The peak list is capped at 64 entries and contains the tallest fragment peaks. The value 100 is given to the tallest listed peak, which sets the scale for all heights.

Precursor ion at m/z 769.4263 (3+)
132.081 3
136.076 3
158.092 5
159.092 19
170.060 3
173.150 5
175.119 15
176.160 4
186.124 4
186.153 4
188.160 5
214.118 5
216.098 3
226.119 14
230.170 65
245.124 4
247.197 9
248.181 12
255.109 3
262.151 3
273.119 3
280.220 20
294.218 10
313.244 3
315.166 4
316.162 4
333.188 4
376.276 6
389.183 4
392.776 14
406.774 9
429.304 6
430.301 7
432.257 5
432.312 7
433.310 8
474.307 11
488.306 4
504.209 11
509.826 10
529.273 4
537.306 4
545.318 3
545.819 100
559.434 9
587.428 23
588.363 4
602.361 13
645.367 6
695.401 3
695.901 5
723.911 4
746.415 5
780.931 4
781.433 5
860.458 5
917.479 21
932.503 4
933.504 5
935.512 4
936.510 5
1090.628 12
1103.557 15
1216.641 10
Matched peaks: immonium Y at 136.076, y1-NH3 at 158.092, immonium W at 159.092, y1 at 175.119, int VN-CO at 186.124, int VN at 214.118, int NT at 216.098, int PQ at 226.119, tag ion at 230.170, y2-NH3 at 245.124, int GNT-H2O at 255.109, y2 at 262.151, int GNT at 273.119, b1++ at 294.218, int NTV at 315.166, y3-NH3 at 316.162, y3 at 333.188, int PQY at 389.183, b3++ at 406.774, y4 at 432.257, b4++ at 488.306, int PQYD at 504.209, y5-NH3 at 529.273, b5-NH3++ at 537.306, b5++ at 545.819, a1 at 559.434, b1 at 587.428, b6++ at 602.361, y6 at 645.367, b7++ at 695.401, b7++ iso1 at 695.901, b8++ at 723.911, y7 at 746.415, b9++ at 780.931, b9++ iso1 at 781.433, y8 at 860.458, y9 at 917.479, b5 at 1090.628, y10 at 1103.557, y11 at 1216.641
ID: [+229.1629]-K[+229.1629]PQYDIWGNTVNVASR 99%
Modifications: a TMT 6/10/11-plex tag on the N-terminus and a TMT 6/10/11-plex tag on K1
Elemental formula: C98[13C]8H166N26[15N]2O29
Mass error: -0.6 ppm
Matched intensity: 73%
Stretches of unproven order: P2-Q3, V11-N12

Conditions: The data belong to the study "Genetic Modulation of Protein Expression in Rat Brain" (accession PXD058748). Species: Rattus norvegicus. Digestion protease: trypsin. Spectra from Orbitrap Fusion, fragmentation method HCD.